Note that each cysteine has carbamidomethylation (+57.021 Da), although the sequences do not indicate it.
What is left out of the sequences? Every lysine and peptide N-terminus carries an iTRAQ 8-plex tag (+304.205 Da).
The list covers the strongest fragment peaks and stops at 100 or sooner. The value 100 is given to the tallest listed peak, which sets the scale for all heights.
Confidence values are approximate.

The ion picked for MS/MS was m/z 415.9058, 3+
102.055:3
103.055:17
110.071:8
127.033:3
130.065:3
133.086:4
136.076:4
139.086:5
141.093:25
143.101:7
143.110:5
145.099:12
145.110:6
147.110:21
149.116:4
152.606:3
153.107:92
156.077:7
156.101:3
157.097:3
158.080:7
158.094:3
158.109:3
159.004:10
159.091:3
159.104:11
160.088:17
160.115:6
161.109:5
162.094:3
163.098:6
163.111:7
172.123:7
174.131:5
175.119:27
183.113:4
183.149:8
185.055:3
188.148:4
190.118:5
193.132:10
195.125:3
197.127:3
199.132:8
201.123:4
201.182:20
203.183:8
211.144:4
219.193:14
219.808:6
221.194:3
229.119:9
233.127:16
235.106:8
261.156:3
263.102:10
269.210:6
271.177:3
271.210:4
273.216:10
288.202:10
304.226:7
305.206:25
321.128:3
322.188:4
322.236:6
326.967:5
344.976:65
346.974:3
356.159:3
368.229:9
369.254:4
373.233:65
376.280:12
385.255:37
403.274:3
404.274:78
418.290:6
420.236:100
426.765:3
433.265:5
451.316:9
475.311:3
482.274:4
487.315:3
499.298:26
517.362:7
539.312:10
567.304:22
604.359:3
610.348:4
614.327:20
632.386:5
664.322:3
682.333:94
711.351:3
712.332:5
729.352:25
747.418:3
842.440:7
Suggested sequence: VLDDNPIR
Probability: 99%
Other possibilities: none
Modifications: only the fixed ones
Molecular formula: C47[13C]7H92N15[15N]O17
Error: -6.1 ppm
Intensity explained: 24%
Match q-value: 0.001
From protein: Leucine rich repeat only protein 3 (A0A2R3SJZ5)
Peptide ends: one end was not made by the enzyme
Annotated peaks:
y1-NH3: 158.094
y1: 175.119
y3++: 193.132
y2-NH3: 271.177
y2: 288.202
y3-NH3: 368.229
a1: 376.280
y3: 385.255
b1: 404.274
y4-NH3: 482.274
y4: 499.298
b2: 517.362
y5: 614.327
b3: 632.386
y6-H2O: 711.351
y6-NH3: 712.332
y6: 729.352
b4: 747.418
y7: 842.440

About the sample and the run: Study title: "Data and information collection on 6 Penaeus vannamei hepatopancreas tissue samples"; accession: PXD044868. The sample was taken from Penaeus vannamei. Sample conditions: material: hepatopancreas; treatment: white spot syndrome virus infection; time: 12 h post infection. Peptides were produced with trypsin as the protease. What were the spectra measured on? Q Exactive HF.